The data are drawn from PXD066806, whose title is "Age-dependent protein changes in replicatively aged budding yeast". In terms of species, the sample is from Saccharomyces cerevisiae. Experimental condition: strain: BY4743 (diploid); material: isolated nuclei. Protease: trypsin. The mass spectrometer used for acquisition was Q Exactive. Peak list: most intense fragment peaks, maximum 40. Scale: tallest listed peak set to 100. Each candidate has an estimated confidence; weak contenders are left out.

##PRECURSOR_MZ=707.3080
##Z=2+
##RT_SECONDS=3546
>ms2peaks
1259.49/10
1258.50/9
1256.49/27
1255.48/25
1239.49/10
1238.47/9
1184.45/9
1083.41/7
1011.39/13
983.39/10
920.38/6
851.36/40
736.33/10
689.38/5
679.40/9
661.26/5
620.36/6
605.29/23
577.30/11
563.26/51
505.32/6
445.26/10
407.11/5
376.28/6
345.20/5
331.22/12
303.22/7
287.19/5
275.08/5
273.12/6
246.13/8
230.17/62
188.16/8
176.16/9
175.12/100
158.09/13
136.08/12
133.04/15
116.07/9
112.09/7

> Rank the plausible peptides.
(+229.16)-TNC(+57.02)MDC(+57.02)LDR [0.99]

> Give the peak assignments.
112.09 Imm-R-17
133.04 Imm-C(cam)
158.09 y1-17
175.12 y1
230.17 intact tag
273.12 y2-17
275.08 internal NC(+57.02)
303.22 a1
331.22 b1
407.11 internal C(+57.02)MD
445.26 b2
563.26 y4
577.30 a3
605.29 b3
661.26 y5-17
736.33 b4
851.36 b5
983.39 a6
1011.39 b6
1083.41 y8
1239.49 b8

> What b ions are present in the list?
b1, b2, b3, b4, b5, b6 and b8.

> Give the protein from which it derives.
Phosphatidylinositol-3-phosphatase SAC1 (SAC1, P32368), residues 390 to 398.

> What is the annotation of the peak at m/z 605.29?
It is b3 at m/z 605.29: the first 3 residues (TNC), charge 1+.